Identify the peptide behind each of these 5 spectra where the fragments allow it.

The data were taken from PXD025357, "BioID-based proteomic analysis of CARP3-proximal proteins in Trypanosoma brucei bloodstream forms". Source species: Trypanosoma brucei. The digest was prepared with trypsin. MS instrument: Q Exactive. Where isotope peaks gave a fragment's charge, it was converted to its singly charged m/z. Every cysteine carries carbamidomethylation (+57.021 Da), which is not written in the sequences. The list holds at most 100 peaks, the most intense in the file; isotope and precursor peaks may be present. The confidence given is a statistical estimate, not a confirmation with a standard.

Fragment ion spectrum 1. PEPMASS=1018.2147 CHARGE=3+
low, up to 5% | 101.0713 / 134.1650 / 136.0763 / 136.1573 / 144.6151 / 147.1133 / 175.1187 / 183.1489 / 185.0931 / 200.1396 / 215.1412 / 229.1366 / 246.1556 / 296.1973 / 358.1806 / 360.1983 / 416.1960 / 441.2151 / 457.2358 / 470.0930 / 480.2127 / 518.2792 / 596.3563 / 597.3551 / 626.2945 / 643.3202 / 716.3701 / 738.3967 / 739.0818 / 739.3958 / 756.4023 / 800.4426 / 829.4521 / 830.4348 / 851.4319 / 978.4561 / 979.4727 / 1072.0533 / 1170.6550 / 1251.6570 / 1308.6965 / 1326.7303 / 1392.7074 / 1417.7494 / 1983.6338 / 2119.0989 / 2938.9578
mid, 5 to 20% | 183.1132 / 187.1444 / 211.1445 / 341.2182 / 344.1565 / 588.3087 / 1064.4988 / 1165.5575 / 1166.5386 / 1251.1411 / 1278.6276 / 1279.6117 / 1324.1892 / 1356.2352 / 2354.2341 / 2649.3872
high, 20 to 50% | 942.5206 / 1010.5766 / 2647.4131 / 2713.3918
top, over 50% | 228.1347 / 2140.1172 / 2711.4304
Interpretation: GAVLPIM[Oxidation]TIPWARPDMYLPLGFPPQVR isolated at M+1, highly likely
Modified residues: oxidation on M7
Neutral mass: 3051.622 Da (M+1 peak)
Peak assignments: 175.1187 [y1], 596.3563 [y5], 800.4426 [y7], 1010.5766 [y9], 1417.7494 [y12], 2140.1172 [y18], 2354.2341 [y20], 1251.1411 [y21++], 2711.4304 [y23], 1356.2352 [y23++], 228.1347 [b3], 341.2182 [b4], 2647.4131 [y23-CH4SO], 101.0713 [a2], 200.1396 [a3], 183.1489 [internal LP-CO], 187.1444 [internal TI-CO], 211.1445 [internal LP], 215.1412 [internal TI], 358.1806 [internal PIM[Oxidation]], 136.0763 [imm Y], 229.1366 [b3 isotope], 597.3551 [y5 isotope]

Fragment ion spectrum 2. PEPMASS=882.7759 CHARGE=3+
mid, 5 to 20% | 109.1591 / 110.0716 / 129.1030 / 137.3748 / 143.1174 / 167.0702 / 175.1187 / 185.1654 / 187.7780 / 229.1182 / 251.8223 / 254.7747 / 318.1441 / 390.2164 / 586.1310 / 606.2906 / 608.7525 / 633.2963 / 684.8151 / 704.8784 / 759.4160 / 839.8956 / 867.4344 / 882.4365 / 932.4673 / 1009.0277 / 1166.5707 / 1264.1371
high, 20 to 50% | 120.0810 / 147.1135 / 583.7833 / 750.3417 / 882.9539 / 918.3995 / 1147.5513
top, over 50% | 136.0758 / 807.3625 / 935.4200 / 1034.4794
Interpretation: VAEWNPAVGNQM[Oxidation]AILVQGGSSEGWK isolated at M+2, highly likely
Modified residues: oxidation on M12
Neutral mass: 2645.306 Da (M+2 peak)
Peak assignments: 147.1135 [y1], 390.2164 [y3], 606.2906 [y5], 750.3417 [y7], 807.3625 [y8], 935.4200 [y9], 1034.4794 [y10], 1147.5513 [y11], 867.4344 [b8], 1166.5707 [b11], 129.1030 [y1-H2O], 918.3995 [y9-NH3], 143.1174 [a2]

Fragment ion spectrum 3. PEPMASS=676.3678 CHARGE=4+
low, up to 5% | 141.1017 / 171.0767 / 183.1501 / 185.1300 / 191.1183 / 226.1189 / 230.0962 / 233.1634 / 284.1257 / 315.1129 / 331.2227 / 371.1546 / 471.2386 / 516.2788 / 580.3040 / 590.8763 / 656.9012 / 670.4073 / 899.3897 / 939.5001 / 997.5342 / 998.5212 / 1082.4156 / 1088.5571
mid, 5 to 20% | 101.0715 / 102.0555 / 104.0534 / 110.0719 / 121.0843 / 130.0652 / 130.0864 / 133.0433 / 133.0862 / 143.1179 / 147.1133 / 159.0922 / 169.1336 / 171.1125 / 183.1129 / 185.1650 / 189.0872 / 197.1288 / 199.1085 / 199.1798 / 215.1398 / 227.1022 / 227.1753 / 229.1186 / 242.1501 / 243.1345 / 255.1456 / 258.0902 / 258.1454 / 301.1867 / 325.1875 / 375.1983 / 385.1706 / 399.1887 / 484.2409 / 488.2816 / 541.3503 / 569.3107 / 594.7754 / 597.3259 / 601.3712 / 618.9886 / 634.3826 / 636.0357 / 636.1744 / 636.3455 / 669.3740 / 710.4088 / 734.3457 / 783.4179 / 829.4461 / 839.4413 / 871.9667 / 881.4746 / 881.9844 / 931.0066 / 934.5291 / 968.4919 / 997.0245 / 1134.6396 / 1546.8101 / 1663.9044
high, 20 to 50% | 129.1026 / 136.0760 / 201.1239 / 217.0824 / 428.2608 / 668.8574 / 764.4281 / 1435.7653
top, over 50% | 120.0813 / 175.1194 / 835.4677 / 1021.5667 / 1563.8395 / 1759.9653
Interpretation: IPEGSIIMTPVQVAQHLLGEQERR isolated at M+1, highly likely
Modified residues: none
Neutral mass: 2701.442 Da (M+1 peak)
Peak assignments: 175.1194 [y1], 331.2227 [y2], 569.3107 [y9++], 668.8574 [y11++], 1563.8395 [y13], 1759.9653 [y15], 931.0066 [y16++], 484.2409 [b5], 597.3259 [b6], 710.4088 [b7], 871.9667 [y15-NH3++], 183.1501 [a2], 258.1454 [internal GSI], 284.1257 [internal PEG], 325.1875 [internal PVQ], 371.1546 [internal PEGS], 101.0715 [imm Q], 102.0555 [imm E], 104.0534 [imm M], 110.0719 [imm H]

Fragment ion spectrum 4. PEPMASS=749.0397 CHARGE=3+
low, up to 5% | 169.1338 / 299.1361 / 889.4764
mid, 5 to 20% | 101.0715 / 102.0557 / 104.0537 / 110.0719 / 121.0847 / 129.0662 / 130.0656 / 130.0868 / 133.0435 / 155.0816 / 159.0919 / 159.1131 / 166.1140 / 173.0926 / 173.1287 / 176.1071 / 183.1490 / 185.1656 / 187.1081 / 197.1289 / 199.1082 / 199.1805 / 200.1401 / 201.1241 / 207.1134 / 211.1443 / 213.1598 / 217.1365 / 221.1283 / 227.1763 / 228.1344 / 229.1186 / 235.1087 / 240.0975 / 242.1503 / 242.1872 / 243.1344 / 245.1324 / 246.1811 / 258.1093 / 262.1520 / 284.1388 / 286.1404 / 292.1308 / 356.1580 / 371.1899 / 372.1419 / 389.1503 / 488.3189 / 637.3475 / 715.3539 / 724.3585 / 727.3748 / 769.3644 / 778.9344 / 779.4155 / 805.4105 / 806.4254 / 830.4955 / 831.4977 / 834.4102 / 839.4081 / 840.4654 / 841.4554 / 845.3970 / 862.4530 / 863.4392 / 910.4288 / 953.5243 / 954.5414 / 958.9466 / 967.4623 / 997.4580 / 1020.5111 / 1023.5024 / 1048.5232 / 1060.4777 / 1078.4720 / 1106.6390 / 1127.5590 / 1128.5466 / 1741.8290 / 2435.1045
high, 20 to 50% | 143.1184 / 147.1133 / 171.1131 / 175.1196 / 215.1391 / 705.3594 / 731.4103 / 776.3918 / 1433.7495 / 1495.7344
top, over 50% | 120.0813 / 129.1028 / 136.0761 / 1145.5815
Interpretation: TPLQELQEVKEDYDYFVK isolated at M+1, more likely than not
Neutral mass: 2244.097 Da (M+1 peak)
Peak assignments: 147.1133 [y1], 246.1811 [y2], 197.1289 [y3++], 834.4102 [y6], 1078.4720 [y8], 1023.5024 [y16++], 199.1082 [b2], 129.1028 [y1-H2O], 130.0868 [y1-NH3], 1060.4777 [y8-H2O], 171.1131 [a2], 101.0715 [imm Q], 102.0557 [imm E], 120.0813 [imm F], 136.0761 [imm Y], 121.0847 [imm F isotope]

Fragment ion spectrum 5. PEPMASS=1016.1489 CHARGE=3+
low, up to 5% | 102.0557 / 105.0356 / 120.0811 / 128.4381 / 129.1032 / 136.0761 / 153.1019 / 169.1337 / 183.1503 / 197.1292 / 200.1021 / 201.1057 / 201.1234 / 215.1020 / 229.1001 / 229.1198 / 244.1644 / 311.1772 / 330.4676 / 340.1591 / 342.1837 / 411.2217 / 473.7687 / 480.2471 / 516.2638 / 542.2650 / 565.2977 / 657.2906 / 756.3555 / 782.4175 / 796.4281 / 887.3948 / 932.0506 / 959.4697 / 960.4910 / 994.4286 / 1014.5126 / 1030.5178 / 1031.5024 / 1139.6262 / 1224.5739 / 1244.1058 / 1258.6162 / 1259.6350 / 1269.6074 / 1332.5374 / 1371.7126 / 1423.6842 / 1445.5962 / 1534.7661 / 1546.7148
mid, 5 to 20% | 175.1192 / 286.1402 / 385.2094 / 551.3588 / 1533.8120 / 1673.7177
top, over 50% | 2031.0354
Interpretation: LPQNLTEYAVELPMLSDDGAMVDMTYK isolated at M+2, highly likely
Modified residues: none
Neutral mass: 3045.425 Da (M+2 peak)
Peak assignments: 411.2217 [y3], 542.2650 [y4], 657.2906 [y5], 756.3555 [y6], 887.3948 [y7], 1332.5374 [y12], 1445.5962 [y13], 1673.7177 [y15], 796.4281 [b7], 959.4697 [b8], 1030.5178 [b9], 1258.6162 [b11], 1371.7126 [b12], 129.1032 [y1-H2O], 183.1503 [a2], 102.0557 [imm E], 136.0761 [imm Y]